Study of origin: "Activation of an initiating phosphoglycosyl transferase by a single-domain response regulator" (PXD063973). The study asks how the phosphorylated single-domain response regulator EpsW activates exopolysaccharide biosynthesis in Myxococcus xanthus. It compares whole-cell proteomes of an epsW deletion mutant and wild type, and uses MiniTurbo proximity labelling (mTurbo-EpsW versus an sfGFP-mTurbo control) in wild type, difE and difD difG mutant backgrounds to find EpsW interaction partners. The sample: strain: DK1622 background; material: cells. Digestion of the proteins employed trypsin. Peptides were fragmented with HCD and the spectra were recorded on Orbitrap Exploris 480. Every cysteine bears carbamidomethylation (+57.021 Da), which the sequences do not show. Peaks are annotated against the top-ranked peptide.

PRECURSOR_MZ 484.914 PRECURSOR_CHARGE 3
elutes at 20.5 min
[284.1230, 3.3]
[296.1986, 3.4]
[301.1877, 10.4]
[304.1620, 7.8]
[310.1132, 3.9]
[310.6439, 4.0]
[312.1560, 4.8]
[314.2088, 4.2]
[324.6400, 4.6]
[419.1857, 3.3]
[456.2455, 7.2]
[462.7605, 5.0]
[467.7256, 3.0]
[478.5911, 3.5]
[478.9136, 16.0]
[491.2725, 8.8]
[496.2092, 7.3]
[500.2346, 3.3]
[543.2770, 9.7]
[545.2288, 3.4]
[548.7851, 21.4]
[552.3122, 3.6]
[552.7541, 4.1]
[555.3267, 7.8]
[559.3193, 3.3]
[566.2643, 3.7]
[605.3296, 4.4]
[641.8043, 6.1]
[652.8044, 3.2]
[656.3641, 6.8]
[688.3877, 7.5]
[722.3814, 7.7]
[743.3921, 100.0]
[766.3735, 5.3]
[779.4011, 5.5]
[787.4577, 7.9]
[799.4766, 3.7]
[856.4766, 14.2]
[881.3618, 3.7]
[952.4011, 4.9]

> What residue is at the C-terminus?
K, lysine.

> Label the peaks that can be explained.
688.39 (y6), 787.46 (y7 +V), 462.76 (y8^2+ +H), 491.27 (y9^2+ +G), 548.79 (y10^2+ +D), 605.33 (y11^2+ +I), 314.21 (y3-NH3), 324.64 (b6-H2O^2+), 496.21 (b9-H2O^2+), 552.75 (b10-H2O^2+), 478.91 (prec-H2O^3+), 310.11 (internal DGH)

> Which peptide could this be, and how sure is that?
  QDIDGHVDELIAK (0.99)

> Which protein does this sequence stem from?
CoA binding domain protein (MXAN_1966, Q1DAX2), residues 92 to 104.

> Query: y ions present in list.
y6, y7, y8, y9, y10 and y11.

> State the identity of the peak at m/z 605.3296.
m/z 605.3296 is due to y11^2+, that is, the last 11 residues (IDGHVDELIAK), charge 2+.